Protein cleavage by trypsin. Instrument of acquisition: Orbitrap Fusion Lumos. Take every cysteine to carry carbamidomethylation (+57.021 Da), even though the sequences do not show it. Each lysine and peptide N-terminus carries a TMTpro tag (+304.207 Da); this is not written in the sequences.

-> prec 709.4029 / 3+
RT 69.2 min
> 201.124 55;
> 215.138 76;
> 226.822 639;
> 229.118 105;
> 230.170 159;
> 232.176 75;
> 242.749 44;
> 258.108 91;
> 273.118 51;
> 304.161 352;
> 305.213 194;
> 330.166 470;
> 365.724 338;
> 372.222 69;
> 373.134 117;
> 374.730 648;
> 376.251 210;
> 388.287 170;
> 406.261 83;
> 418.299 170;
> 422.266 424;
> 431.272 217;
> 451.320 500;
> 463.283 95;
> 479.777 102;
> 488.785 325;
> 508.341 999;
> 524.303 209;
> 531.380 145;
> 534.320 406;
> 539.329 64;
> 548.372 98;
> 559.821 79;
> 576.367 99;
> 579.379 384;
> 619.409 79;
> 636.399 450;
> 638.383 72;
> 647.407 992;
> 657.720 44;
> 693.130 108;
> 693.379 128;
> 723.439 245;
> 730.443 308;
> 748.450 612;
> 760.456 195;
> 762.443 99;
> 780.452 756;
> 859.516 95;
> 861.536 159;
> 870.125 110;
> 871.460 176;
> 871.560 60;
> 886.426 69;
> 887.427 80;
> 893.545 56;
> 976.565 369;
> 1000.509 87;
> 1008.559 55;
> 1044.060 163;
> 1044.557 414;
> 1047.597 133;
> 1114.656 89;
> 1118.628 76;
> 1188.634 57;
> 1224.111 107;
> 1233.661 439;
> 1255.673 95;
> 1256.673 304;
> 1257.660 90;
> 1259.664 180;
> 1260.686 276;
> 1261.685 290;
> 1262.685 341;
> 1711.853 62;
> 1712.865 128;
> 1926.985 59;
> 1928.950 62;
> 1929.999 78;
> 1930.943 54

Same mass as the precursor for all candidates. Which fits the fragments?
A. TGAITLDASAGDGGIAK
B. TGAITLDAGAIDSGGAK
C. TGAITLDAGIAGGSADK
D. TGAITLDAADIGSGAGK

D = TGAITLDAADIGSGAGK.

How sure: very high
Ion assignments:
mz,ion
451.320,y1+
508.341,y2+
579.379,y3+
636.399,y4+
723.439,y5+
780.452,y6+
893.545,y7+
1008.559,y8+
406.261,b1+
463.283,b2+
534.320,b3+
647.407,b4+
748.450,b5+
861.536,b6+
976.565,b7+
1047.597,b8+
1118.628,b9+
1233.661,b10+
762.443,y6-H2O+
730.443,b5-H2O+
619.409,a4+
201.124,internal LD-CO
215.138,internal IT
229.118,internal LD
258.108,internal DAA
273.118,internal GSGA
330.166,internal TLD
373.134,internal DAAD
305.213,intact tag